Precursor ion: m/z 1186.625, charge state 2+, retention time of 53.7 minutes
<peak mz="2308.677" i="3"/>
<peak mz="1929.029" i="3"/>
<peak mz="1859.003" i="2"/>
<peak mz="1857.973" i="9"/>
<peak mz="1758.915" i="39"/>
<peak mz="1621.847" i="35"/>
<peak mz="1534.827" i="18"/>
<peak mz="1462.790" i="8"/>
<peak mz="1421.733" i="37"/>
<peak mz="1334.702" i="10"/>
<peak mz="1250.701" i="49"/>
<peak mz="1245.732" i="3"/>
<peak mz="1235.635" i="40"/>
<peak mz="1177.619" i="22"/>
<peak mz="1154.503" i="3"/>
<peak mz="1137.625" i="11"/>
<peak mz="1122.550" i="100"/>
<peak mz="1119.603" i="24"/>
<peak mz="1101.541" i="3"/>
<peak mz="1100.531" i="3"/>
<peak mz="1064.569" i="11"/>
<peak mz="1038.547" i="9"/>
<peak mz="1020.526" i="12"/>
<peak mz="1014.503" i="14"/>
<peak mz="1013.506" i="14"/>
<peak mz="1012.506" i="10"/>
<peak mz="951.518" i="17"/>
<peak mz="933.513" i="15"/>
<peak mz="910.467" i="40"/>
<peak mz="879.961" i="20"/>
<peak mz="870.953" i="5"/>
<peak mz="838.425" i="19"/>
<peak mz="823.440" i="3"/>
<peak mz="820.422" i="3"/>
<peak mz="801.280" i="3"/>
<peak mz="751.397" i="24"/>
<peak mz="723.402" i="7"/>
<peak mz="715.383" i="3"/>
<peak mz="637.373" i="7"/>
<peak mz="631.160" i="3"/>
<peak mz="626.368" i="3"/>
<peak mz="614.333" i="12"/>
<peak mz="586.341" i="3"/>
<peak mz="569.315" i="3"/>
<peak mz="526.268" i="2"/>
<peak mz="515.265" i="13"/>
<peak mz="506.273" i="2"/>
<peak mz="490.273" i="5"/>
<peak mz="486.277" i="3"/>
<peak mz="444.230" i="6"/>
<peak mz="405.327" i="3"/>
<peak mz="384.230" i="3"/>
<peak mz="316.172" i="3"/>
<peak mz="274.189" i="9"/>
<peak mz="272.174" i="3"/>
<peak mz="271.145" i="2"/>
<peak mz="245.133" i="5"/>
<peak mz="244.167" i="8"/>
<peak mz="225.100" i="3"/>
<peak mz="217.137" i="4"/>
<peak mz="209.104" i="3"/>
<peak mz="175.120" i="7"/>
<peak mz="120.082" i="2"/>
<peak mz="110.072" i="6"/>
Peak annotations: 175.120 (y1 +R) | 274.189 (y2 +V) | 490.273 (y4 +SE) | 823.440 (y7 +GYI) | 910.467 (y8 +S) | 1122.550 (y10 +PD) | 1235.635 (y11 +I) | 1334.702 (y12 +V) | 1421.733 (y13 +S) | 1534.827 (y14 +L) | 1621.847 (y15 +S) | 1758.915 (y16 +H) | 879.961 (y16++) | 1857.973 (y17 +V) | 1929.029 (y18 +A) | 1064.569 (y20++ +AQ) | 245.133 (b2 +ML) | 316.172 (b3 +A) | 444.230 (b4 +Q) | 515.265 (b5 +A) | 614.333 (b6 +V) | 751.397 (b7 +H) | 838.425 (b8 +S) | 951.518 (b9 +L) | 1038.547 (b10 +S) | 1137.625 (b11 +V) | 569.315 (b11++) | 1250.701 (b12 +I) | 1462.790 (b14 +PD) | 870.953 (y16-H2O++) | 820.422 (b8-H2O) | 933.513 (b9-H2O) | 1020.526 (b10-H2O) | 1119.603 (b11-H2O) | 217.137 (a2) | 586.341 (a6) | 723.402 (a7) | 1177.619 (prec-H2O++) | 225.100 (int HS) | 384.230 (int LAQA) | 110.072 (immonium H)
Peptide candidates: {"MLAQAVHSLSVIPDSGYISEVR": "very high, 99%"}
Molecular formula: C104H170N28O33S
Share of listed intensity explained: 87%
Protein match: TNF receptor-associated factor 6 (TRAF6, Q9Y4K3)
Protein's organism: Homo sapiens
Measured neutral mass: 2371.235 Da

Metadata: Species: Homo sapiens. Digestion of the proteins employed trypsin. Spectra were acquired by HCD fragmentation.